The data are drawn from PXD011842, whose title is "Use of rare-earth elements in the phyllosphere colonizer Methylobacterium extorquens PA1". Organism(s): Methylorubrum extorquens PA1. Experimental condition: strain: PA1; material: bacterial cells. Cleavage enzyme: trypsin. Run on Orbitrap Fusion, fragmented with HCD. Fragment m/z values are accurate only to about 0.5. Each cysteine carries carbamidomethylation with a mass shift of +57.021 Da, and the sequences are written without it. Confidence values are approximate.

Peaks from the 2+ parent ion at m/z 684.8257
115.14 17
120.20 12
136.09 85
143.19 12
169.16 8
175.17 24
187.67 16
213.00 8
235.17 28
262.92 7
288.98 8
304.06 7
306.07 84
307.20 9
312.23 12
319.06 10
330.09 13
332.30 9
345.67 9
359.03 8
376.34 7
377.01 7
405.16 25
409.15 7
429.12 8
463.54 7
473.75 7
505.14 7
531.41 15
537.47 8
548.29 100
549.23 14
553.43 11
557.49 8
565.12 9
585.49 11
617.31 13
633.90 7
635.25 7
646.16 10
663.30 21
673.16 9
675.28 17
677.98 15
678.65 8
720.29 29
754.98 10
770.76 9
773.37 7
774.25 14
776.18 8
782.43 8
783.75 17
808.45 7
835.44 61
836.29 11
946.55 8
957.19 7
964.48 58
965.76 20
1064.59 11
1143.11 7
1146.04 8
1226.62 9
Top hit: (+43.01)-VYVETADPFER, probability 90%
Mods: carbamylation on the N-terminus
Molecular formula: C61H89N15O21
Precursor mass error: +0.8 ppm
Cleavages seen: 9 of 10
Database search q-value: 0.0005
Protein match: Succinate--CoA ligase [ADP-forming] subunit beta (mtkA, A0A1S1P402)
Location: 96-106
Observed mass: 1367.637 Da
Explained peaks:
a1+: 115.14
F immonium: 120.20
Y immonium: 136.09
b1+: 143.19
y1+: 175.17
y2+: 304.06
b2+: 306.07
y5++: 332.30
b3+: 405.16
y8-H2O++: 473.75
y4+: 548.29
y4+ isotope: 549.23
b5-H2O+: 617.31
b5+: 635.25
y5+: 663.30
y7+: 835.44
y7+ isotope: 836.29
y8+: 964.48
y10+: 1226.62